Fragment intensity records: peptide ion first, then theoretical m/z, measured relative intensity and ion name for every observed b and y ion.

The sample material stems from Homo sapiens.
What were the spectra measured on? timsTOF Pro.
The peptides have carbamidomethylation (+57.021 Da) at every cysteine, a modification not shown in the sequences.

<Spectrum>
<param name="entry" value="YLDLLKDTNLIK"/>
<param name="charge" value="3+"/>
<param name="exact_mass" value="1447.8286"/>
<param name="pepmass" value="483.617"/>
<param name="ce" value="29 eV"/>
<ms2>
<ion mz="373.281" abundance="0.40" label="y3"/>
<ion mz="392.182" abundance="0.44" label="b3"/>
<ion mz="416.250" abundance="0.83" label="y7^2+"/>
<ion mz="487.324" abundance="0.40" label="y4"/>
<ion mz="586.848" abundance="0.85" label="y10^2+"/>
<ion mz="588.372" abundance="0.47" label="y5"/>
<ion mz="643.390" abundance="0.77" label="y11^2+"/>
<ion mz="703.398" abundance="0.50" label="y6"/>
<ion mz="831.493" abundance="1.00" label="y7"/>
<ion mz="944.578" abundance="0.55" label="y8"/>
<ion mz="962.519" abundance="0.45" label="b8"/>
<ion mz="1172.688" abundance="0.07" label="y10"/>
</ms2>
</Spectrum>

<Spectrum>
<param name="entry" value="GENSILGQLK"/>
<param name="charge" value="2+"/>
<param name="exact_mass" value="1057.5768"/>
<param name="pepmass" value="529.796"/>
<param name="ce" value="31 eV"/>
<ms2>
<ion mz="388.146" abundance="0.69" label="b4"/>
<ion mz="445.277" abundance="1.00" label="y4"/>
<ion mz="501.230" abundance="0.48" label="b5"/>
<ion mz="558.361" abundance="0.97" label="y5"/>
<ion mz="671.445" abundance="0.35" label="y6"/>
<ion mz="758.477" abundance="0.89" label="y7"/>
<ion mz="872.520" abundance="0.53" label="y8"/>
</ms2>
</Spectrum>

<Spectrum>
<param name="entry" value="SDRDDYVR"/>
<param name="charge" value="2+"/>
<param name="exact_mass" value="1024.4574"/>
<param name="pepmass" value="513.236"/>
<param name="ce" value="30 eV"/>
<ms2>
<ion mz="359.167" abundance="0.54" label="b3"/>
<ion mz="437.251" abundance="0.90" label="y3"/>
<ion mz="474.194" abundance="0.41" label="b4"/>
<ion mz="552.278" abundance="0.31" label="y4"/>
<ion mz="589.221" abundance="1.00" label="b5"/>
<ion mz="667.305" abundance="0.53" label="y5"/>
<ion mz="752.285" abundance="0.58" label="b6"/>
<ion mz="851.353" abundance="0.34" label="b7"/>
</ms2>
</Spectrum>

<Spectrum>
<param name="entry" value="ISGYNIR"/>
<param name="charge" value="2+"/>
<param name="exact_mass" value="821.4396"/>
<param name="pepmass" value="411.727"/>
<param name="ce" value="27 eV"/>
<ms2>
<ion mz="288.203" abundance="0.42" label="y2"/>
<ion mz="402.246" abundance="0.55" label="y3"/>
<ion mz="535.251" abundance="0.38" label="b5"/>
<ion mz="565.309" abundance="0.30" label="y4"/>
<ion mz="622.331" abundance="1.00" label="y5"/>
<ion mz="709.363" abundance="0.42" label="y6"/>
</ms2>
</Spectrum>

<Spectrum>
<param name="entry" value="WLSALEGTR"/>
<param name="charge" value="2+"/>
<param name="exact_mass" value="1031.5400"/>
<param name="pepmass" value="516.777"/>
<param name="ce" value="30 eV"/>
<ms2>
<ion mz="333.188" abundance="0.54" label="y3"/>
<ion mz="462.231" abundance="0.46" label="y4"/>
<ion mz="575.315" abundance="1.00" label="y5"/>
<ion mz="646.352" abundance="0.72" label="y6"/>
<ion mz="700.366" abundance="0.62" label="b6"/>
<ion mz="733.384" abundance="0.72" label="y7"/>
<ion mz="846.468" abundance="0.98" label="y8"/>
</ms2>
</Spectrum>

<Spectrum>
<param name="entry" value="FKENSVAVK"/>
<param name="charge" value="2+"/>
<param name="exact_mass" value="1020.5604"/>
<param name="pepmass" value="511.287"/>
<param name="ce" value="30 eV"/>
<ms2>
<ion mz="276.171" abundance="0.15" label="b2"/>
<ion mz="317.218" abundance="0.37" label="y3"/>
<ion mz="405.213" abundance="0.28" label="b3"/>
<ion mz="416.287" abundance="0.14" label="y4"/>
<ion mz="503.319" abundance="0.34" label="y5"/>
<ion mz="519.256" abundance="0.08" label="b4"/>
<ion mz="606.288" abundance="0.17" label="b5"/>
<ion mz="617.362" abundance="0.32" label="y6"/>
<ion mz="705.357" abundance="0.15" label="b6"/>
<ion mz="746.404" abundance="1.00" label="y7"/>
<ion mz="776.394" abundance="0.30" label="b7"/>
<ion mz="874.499" abundance="0.35" label="y8"/>
<ion mz="875.462" abundance="0.09" label="b8"/>
</ms2>
</Spectrum>

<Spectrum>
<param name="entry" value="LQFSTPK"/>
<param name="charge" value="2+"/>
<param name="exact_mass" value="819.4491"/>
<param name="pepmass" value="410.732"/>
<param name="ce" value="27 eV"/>
<ms2>
<ion mz="244.166" abundance="0.81" label="y2"/>
<ion mz="345.213" abundance="0.59" label="y3"/>
<ion mz="389.218" abundance="0.60" label="b3"/>
<ion mz="432.245" abundance="1.00" label="y4"/>
<ion mz="579.314" abundance="0.79" label="y5"/>
<ion mz="707.372" abundance="0.58" label="y6"/>
</ms2>
</Spectrum>

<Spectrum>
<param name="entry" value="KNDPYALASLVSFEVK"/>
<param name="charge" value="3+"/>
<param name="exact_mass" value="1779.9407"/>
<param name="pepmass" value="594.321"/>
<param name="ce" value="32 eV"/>
<ms2>
<ion mz="609.324" abundance="0.48" label="y5"/>
<ion mz="689.325" abundance="0.74" label="b6"/>
<ion mz="708.393" abundance="0.22" label="y6"/>
<ion mz="802.409" abundance="1.00" label="b7"/>
<ion mz="821.477" abundance="0.32" label="y7"/>
<ion mz="960.479" abundance="0.55" label="b9"/>
<ion mz="979.546" abundance="0.68" label="y9"/>
</ms2>
</Spectrum>

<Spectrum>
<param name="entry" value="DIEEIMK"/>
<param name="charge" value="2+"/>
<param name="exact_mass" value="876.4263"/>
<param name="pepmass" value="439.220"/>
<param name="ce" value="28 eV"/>
<ms2>
<ion mz="278.153" abundance="0.51" label="y2"/>
<ion mz="358.161" abundance="0.49" label="b3"/>
<ion mz="391.237" abundance="1.00" label="y3"/>
<ion mz="520.280" abundance="0.44" label="y4"/>
<ion mz="649.323" abundance="0.88" label="y5"/>
<ion mz="762.407" abundance="0.62" label="y6"/>
</ms2>
</Spectrum>

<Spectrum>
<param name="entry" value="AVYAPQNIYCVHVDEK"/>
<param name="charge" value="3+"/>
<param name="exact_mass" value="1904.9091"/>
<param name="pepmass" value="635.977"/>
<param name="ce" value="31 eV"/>
<ms2>
<ion mz="334.176" abundance="0.54" label="b3"/>
<ion mz="391.182" abundance="0.64" label="y3"/>
<ion mz="405.213" abundance="1.00" label="b4"/>
<ion mz="490.251" abundance="0.33" label="y4"/>
<ion mz="627.310" abundance="0.40" label="y5"/>
<ion mz="751.359" abundance="0.61" label="y12^2+"/>
<ion mz="886.409" abundance="0.27" label="y7"/>
<ion mz="1049.472" abundance="0.51" label="y8"/>
<ion mz="1501.710" abundance="0.18" label="y12"/>
</ms2>
</Spectrum>

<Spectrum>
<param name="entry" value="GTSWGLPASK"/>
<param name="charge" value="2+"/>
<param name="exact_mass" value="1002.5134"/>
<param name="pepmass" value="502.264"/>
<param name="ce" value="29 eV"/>
<ms2>
<ion mz="305.182" abundance="0.45" label="y3"/>
<ion mz="402.235" abundance="1.00" label="y4"/>
<ion mz="572.340" abundance="0.84" label="y6"/>
<ion mz="758.420" abundance="0.56" label="y7"/>
<ion mz="845.452" abundance="0.50" label="y8"/>
</ms2>
</Spectrum>